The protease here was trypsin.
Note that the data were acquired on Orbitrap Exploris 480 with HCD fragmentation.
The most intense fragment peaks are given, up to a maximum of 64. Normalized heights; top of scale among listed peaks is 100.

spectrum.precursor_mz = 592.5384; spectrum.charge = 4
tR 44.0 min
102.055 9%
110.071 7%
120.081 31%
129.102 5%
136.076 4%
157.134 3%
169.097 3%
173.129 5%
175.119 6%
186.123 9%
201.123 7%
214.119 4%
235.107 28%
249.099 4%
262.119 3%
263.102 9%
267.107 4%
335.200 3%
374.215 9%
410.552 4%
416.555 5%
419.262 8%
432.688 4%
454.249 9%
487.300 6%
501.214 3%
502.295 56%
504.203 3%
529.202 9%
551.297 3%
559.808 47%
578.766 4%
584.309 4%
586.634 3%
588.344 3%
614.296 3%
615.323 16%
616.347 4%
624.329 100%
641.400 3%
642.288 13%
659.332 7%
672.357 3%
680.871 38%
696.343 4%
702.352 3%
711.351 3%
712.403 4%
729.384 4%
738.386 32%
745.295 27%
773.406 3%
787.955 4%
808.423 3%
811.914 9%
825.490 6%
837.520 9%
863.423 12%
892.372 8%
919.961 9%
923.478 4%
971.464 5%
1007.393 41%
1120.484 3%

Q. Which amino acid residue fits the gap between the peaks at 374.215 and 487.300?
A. Here the gap is 113.085, a match for leucine or isoleucine (L/I) with its residue mass of 113.084.

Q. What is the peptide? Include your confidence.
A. DFEHLCFDIEDMRKTLAQR [very high, 99%]

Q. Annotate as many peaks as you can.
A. immonium E (102.055); immonium H (110.071); immonium F (120.081); y1 (175.119); a2 (235.107); internal-EH-H2O (249.099); b2 (263.102); internal-EH (267.107); y8+++ (335.200); y3 (374.215); y10+++ (416.555); y11+++ (454.249); y4 (487.300); y8++ (502.295); b8++ (504.203); b4 (529.202); y9-NH3++ (551.297); y9++ (559.808); y5 (588.344); a5 (614.296); y10-H2O++ (615.323); y10++ (624.329); b5 (642.288); y16+++ (659.332); y11-NH3++ (672.357); y11++ (680.871); y17+++ (702.352); y12-H2O++ (729.384); y12++ (738.386); b6 (745.295); y13++ (811.914); y14++ (863.423); b7 (892.372); y15++ (919.961); b8 (1007.393); b9 (1120.484)

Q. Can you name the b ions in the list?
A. b2, b4, b5, b6, b7, b8 and b9.

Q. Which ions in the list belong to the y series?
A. y1, y3, y4, y5, y8, y9, y10, y11, y12, y13, y14, y15, y16 and y17.

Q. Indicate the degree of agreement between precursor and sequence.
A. Calc. m/z 592.5360, error +4.1 ppm.